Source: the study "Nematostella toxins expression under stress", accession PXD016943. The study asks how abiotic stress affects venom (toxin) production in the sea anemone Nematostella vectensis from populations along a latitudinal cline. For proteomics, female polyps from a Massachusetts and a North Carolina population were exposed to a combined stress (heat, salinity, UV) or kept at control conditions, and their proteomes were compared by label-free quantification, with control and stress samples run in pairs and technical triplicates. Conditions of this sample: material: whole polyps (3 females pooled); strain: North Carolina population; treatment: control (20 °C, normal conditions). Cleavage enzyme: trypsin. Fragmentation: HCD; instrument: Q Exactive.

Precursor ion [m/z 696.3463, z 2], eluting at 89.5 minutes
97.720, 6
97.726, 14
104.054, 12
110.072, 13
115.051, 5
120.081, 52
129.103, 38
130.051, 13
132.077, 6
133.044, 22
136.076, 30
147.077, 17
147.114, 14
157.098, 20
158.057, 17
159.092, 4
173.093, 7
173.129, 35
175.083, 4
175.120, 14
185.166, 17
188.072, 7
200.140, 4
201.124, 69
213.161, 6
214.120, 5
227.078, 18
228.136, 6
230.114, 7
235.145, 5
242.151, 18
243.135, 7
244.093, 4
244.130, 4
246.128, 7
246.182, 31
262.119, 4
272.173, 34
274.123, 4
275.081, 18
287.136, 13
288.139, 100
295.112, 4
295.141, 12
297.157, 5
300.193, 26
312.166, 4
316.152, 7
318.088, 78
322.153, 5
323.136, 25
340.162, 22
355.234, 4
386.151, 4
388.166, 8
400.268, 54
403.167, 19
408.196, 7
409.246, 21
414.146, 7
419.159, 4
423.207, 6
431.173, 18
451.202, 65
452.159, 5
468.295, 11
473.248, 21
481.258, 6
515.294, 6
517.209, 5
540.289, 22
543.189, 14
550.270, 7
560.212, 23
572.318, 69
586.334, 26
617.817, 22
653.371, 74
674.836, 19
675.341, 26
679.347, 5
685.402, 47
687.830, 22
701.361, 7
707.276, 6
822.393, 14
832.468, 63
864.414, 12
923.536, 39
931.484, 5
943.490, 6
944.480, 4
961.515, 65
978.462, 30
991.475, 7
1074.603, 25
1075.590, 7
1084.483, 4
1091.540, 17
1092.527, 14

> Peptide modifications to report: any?
Yes, specifically carbamylation on the N-terminus and carbamidomethylation on C2.

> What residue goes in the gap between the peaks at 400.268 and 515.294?
Gap of 115.026 observed, consistent with residue mass 115.027 for aspartate (D).

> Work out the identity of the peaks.
318.088: b2
572.318: y5
961.515: y8
832.468: y7
400.268: y3
120.081: imm F
685.402: y6
272.173: y2
1074.603: y9
560.212: b4
687.830: parent-NH3 2+
617.817: y10 2+
133.044: imm C(cam)
403.167: internal C[Carbamidomethyl]LE
431.173: b3
158.057: b1
175.120: y1
543.189: b4-NH3
414.146: b3-NH3
515.294: y4
481.258: y8 2+
944.480: y8-NH3

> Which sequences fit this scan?
1) [Carbamyl]-NC[Carbamidomethyl]LEFLGDKPR (0.85)
2) anything else (0.15)

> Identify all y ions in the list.
y1, y2, y3, y4, y5, y6, y7, y8, y9 and y10.

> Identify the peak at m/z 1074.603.
mz=1074.603; ion=y9; description=the last 9 residues (LEFLGDKPR), charge 1+